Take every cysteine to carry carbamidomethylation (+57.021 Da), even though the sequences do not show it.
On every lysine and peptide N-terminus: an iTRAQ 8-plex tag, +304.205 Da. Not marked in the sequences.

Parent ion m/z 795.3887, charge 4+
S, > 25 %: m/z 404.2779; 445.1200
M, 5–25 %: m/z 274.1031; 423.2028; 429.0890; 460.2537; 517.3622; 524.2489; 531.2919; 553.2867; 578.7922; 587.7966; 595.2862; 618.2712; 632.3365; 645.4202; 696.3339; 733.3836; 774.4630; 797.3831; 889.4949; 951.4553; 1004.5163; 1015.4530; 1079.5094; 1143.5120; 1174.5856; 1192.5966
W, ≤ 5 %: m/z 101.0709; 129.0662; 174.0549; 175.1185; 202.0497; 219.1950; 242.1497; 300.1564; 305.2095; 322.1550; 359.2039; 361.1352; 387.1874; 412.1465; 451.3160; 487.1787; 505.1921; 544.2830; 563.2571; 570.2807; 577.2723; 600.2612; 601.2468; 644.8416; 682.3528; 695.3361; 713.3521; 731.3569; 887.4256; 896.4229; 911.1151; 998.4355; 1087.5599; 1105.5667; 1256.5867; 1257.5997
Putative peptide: VLQEDDTSLGSSSADLLQW(diox)TTATTM(ox)R (90%)
Modifications: dioxidation on W19 and oxidation on M25 | Elemental formula: C125[13C]7H216N35[15N]O52S | Calculated monoisotopic mass: 3177.5290 Da | Intensity explained: 59% | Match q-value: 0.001 | Order taken from the database: L9-L16
Matched peaks: y1 = 175.12 | y2 = 322.16 | y3 = 423.20 | y4 = 524.25 | y5 = 595.29 | y6 = 696.33 | y7 = 797.38 | y8 = 1015.45 | y9 = 1143.51 | y10 = 1256.59 | b1 = 404.28 | b2 = 517.36 | b3 = 645.42 | b4 = 774.46 | b5 = 889.49 | b6 = 1004.52 | b7 = 1105.57 | b8 = 1192.60 | y3-CH4SO = 359.20 | y4-CH4SO = 460.25 | y5-CH4SO = 531.29 | y5-H2O = 577.27 | y6-CH4SO = 632.34 | y7-CH4SO = 733.38 | y8-CH4SO = 951.46 | y8-NH3 = 998.44 | y9-H2O++ = 563.26 | y20-NH3++ = 1079.51 | b7-H2O = 1087.56 | b8-H2O = 1174.59 | internal LQ = 242.15 | internal SAD = 274.10 | internal ADL = 300.16 | internal SSAD = 361.14 | internal SADL = 387.19 | imm Q = 101.07 | whole tag = 305.21 | y10 iso1 = 1257.60

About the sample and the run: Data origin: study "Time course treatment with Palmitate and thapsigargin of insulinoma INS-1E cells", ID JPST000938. Material from Rattus rattus was analysed. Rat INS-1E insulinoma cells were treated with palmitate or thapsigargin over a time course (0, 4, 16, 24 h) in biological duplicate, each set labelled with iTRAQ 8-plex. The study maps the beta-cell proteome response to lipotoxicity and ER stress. Proteolysis was carried out with trypsin. Peptides were fragmented with HCD and the spectra were recorded on LTQ Orbitrap Velos.